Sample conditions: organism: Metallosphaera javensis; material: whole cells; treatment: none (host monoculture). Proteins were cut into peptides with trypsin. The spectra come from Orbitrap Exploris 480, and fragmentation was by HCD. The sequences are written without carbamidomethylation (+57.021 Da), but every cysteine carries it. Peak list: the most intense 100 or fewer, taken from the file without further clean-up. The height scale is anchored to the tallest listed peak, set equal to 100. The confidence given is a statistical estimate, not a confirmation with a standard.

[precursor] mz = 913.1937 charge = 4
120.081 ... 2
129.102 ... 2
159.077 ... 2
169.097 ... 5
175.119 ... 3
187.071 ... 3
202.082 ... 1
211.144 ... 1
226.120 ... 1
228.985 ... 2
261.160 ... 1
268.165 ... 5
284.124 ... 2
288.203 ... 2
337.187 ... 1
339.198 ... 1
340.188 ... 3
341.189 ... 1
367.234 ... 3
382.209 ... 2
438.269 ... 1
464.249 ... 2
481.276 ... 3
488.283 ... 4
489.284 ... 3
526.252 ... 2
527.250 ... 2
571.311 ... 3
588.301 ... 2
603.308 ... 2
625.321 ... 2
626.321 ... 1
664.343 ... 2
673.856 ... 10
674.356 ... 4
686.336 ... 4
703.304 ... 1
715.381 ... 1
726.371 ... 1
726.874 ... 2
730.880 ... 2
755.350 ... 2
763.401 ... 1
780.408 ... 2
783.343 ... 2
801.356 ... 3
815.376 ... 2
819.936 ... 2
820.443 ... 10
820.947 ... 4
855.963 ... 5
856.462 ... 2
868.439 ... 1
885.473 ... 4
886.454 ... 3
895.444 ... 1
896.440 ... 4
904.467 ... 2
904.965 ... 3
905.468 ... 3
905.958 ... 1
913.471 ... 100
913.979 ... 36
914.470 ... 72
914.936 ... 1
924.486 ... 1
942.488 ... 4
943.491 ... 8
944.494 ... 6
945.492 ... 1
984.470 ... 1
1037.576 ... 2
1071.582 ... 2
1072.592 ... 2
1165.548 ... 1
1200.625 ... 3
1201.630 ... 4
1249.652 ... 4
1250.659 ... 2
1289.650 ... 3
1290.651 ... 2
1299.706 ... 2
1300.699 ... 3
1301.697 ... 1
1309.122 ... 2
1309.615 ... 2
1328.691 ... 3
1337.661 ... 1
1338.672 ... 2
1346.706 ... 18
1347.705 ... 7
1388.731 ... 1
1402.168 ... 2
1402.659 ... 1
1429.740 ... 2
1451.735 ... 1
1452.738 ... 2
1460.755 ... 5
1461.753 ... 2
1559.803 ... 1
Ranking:
1. GEINSSIFSVGQSLGHTEYHVELSDEAVANFNAK [0.60]
Marked peaks:
imm F	120.081
y1-H2O	129.102
a2	159.077
b2	187.071
y7++	382.209
y6	664.343
y7	763.401
y11	1165.548